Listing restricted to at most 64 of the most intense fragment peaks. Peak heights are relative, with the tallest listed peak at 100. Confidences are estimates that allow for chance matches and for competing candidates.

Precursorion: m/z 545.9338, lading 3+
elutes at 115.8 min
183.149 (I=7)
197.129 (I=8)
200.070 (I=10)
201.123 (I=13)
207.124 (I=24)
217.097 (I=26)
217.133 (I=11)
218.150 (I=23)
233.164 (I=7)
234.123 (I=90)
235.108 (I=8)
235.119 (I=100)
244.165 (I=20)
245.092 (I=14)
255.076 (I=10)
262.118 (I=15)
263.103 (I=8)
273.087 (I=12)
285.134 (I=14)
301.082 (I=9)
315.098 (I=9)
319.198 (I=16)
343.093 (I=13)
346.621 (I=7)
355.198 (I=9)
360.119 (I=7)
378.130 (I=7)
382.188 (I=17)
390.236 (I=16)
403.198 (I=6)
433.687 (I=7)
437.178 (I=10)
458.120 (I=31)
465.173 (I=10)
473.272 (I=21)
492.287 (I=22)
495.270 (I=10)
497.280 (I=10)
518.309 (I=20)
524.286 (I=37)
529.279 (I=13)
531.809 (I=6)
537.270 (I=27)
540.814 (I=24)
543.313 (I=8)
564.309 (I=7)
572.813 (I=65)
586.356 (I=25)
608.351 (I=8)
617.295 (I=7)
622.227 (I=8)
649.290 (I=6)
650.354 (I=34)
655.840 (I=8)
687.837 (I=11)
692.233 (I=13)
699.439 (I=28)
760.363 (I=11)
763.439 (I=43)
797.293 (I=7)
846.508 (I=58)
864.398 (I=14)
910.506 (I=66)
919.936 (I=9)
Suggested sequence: NFDDPHFIIM[Oxidation]ATAK
Confidence: 99%
PTMs: oxidation on M10
Mass error: +2.0 ppm
Measured neutral mass: 1634.780 Da
Peaks accounted for: 201.123 (y(2)-NH3+), 207.124 (internal PH-CO), 218.150 (y(2)+), 234.123 (a(2)+), 235.108 (internal FD-CO), 235.119 (internal PH), 245.092 (b(2)-NH3+), 262.118 (b(2)+), 263.103 (internal FD), 285.134 (internal HF), 319.198 (y(3)+), 360.119 (b(3)-NH3+), 378.130 (internal FDD), 382.188 (internal PHF), 390.236 (y(4)+), 437.178 (b(7)++), 465.173 (internal DDPH), 473.272 (y(5)-CH4SO+), 492.287 (y(9)-CH4SO++), 495.270 (internal PHFI), 524.286 (y(9)++), 537.270 (y(5)+), 540.814 (y(10)-CH4SO++), 572.813 (y(10)++), 586.356 (y(6)-CH4SO+), 650.354 (y(6)+), 655.840 (y(12)-CH4SO++), 687.837 (y(12)++), 699.439 (y(7)-CH4SO+), 763.439 (y(7)+), 846.508 (y(8)-CH4SO+), 910.506 (y(8)+)

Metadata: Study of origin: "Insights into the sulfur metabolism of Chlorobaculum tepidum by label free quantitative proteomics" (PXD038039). The sample is from Chlorobaculum tepidum TLS. Recorded for this sample: material: whole cell lysate; time: 20 hours post incubation. Proteolysis: trypsin. The peptide ions were fragmented by HCD.